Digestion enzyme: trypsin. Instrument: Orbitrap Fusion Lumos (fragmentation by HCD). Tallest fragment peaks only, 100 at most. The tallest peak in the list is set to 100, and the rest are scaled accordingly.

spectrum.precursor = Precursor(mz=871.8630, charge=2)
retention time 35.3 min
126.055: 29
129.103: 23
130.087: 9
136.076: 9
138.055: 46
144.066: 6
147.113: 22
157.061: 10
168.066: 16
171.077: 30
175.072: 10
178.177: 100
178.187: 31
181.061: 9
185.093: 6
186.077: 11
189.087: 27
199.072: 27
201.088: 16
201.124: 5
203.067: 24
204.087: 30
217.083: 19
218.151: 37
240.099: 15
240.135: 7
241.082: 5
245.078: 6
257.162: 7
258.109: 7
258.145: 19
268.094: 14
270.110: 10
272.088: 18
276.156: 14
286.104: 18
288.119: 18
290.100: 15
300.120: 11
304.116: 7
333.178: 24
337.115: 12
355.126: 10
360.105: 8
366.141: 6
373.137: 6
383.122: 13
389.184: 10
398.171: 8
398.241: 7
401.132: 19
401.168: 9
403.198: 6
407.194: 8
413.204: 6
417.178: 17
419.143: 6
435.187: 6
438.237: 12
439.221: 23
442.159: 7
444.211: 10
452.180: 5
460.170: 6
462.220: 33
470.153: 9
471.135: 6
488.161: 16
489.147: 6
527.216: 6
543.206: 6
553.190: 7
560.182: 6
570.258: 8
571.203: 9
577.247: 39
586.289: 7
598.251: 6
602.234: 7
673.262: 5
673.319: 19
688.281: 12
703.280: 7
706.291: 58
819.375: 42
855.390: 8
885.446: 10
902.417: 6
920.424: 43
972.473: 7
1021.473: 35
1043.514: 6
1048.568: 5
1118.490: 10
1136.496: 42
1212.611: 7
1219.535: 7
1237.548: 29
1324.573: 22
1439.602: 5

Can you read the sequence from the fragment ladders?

The precursor sits at m/z 871.8630 with charge 2+, so the neutral mass is 1741.711 Da.

The y ions, taken from the C-terminus, build up from water plus a proton (19.018):
y1 147.113: +128.095 = K
y2 218.151: +71.038 = A
y3 333.178: +115.027 = D
y4 462.220: +129.042 = E
y5 577.247: +115.027 = D
y6 706.291: +129.044 = E
y7 819.375: +113.084 = L/I
y8 920.424: +101.049 = T
y9 1021.473: +101.049 = T
y10 1136.496: +115.023 = maybe D
y11 1237.548: +101.052 = T
y12 1324.573: +87.025 = S
y13 1439.602: +115.029 = D
Delta (MH+ - last y): 303.12 = possibly M(+15.99) + R (order not shown)

b series, read from the N-terminus, starting from a proton (1.007):
b2 217.083: +216.076 = possibly D + T, or E + S (order not shown)
b3 304.116: +87.033 = S
b4 419.143: +115.027 = D

So far the sequence reads <216.076>SDST<115.023>TTLEDEDAK, with masses in place of the unread parts. Each L may be isoleucine.

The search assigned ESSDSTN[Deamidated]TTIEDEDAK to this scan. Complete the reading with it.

ES weighs 216.075, for the gap of 216.076.
N[Deamidated] weighs 115.027, for the gap of 115.023.
Whole peptide: calculated 1741.701 Da, measured 1741.711.

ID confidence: near certain, 99%
Explained peaks: 129.103 (y1-H2O) | 130.087 (y1-NH3) | 147.113 (y1) | 157.061 (internal-SS-H2O) | 175.072 (internal-SS) | 189.087 (a2) | 199.072 (b2-H2O) | 201.124 (y2-NH3) | 203.067 (internal-SD) | 217.083 (b2) | 218.151 (y2) | 245.078 (internal-ED) | 272.088 (internal-SSD-H2O) | 286.104 (b3-H2O) | 290.100 (internal-SSD) | 304.116 (b3) | 333.178 (y3) | 360.105 (internal-DED) | 401.132 (b4-H2O) | 419.143 (b4) | 444.211 (y4-H2O) | 462.220 (y4) | 488.161 (b5-H2O) | 489.147 (internal-EDED) | 577.247 (y5) | 688.281 (y6-H2O) | 706.291 (y6) | 819.375 (y7) | 902.417 (y8-H2O) | 920.424 (y8) | 1021.473 (y9) | 1118.490 (y10-H2O) | 1136.496 (y10) | 1219.535 (y11-H2O) | 1237.548 (y11) | 1324.573 (y12) | 1439.602 (y13)